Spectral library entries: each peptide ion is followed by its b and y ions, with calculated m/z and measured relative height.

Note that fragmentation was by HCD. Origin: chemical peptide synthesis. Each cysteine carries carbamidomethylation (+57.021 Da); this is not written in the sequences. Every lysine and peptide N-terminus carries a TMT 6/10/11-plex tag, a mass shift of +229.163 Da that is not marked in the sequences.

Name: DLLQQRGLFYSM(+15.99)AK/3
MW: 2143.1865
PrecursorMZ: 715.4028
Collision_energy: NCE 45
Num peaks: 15
345.20 100 b_1+
376.28 39 y_1+
447.31 29 y_2+
458.28 51 b_2+
492.30 9 b_6++
520.81 6 b_7++
571.37 38 b_3+
577.35 5 b_8++
650.88 5 b_9++
699.42 22 b_4+
732.41 4 b_10++
775.93 2 b_11++
827.48 8 b_5+
1040.60 1 b_7+
1768.93 2 b_13+

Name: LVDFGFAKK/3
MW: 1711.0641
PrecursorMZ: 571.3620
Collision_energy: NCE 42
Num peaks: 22
343.25 100 b_1+
367.27 7 y_2++
376.28 58 y_1+
402.79 12 y_3++
442.32 28 b_2+
476.32 8 y_4++
504.83 14 y_5++
557.35 75 b_3+
578.37 48 y_6++
635.88 17 y_7++
668.91 4 b_8++
685.42 21 y_8++
704.42 7 b_4+
733.53 5 y_2+
761.44 14 b_5+
804.57 6 y_3+
908.51 11 b_6+
951.64 1 y_4+
979.55 6 b_7+
1008.66 7 y_5+
1155.73 4 y_6+
1270.76 3 y_7+

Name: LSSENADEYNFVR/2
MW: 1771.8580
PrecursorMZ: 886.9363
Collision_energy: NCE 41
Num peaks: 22
175.12 100 y_1+
274.19 19 y_2+
343.25 58 b_1+
421.26 16 y_3+
430.29 37 b_2+
517.32 26 b_3+
535.30 11 y_4+
646.36 47 b_4+
698.36 45 y_5+
760.40 50 b_5+
827.40 91 y_6+
831.44 19 b_6+
942.43 9 y_7+
946.47 74 b_7+
1013.47 9 y_8+
1075.51 44 b_8+
1127.51 16 y_9+
1238.57 7 b_9+
1256.55 4 y_10+
1343.59 7 y_11+
1352.62 9 b_10+
1430.62 15 y_12+

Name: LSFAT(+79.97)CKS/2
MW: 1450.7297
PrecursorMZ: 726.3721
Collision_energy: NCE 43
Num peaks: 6
343.25 100 b_1+
430.29 82 b_2+
463.31 27 y_2+
577.35 42 b_3+
623.34 31 y_3+
648.39 25 b_4+

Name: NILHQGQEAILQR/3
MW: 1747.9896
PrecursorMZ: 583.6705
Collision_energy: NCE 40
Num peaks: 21
175.12 25 y_1+
303.18 8 y_2+
344.21 46 b_1+
354.22 11 b_4++
416.26 14 y_3+
418.25 9 b_5++
446.76 9 b_6++
457.30 93 b_2+
510.79 5 b_7++
529.35 10 y_4+
570.38 100 b_3+
575.31 9 b_8++
600.38 23 y_5+
610.83 5 b_9++
707.44 15 b_4+
729.43 14 y_6+
835.50 1 b_5+
857.48 7 y_7+
914.51 31 y_8+
1042.56 9 y_9+
1179.62 3 y_10+

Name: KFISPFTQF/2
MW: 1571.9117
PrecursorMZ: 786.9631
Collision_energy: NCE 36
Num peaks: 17
166.09 7 y_1+
294.14 9 y_2+
395.19 9 y_3+
467.81 100 b_4++
516.34 12 b_5++
587.43 44 b_1+
589.87 89 b_6++
639.31 9 y_5+
640.39 55 b_7++
704.42 28 b_8++
726.35 2 y_6+
734.50 48 b_2+
847.58 51 b_3+
934.61 71 b_4+
1031.67 2 b_5+
1178.73 22 b_6+
1279.78 8 b_7+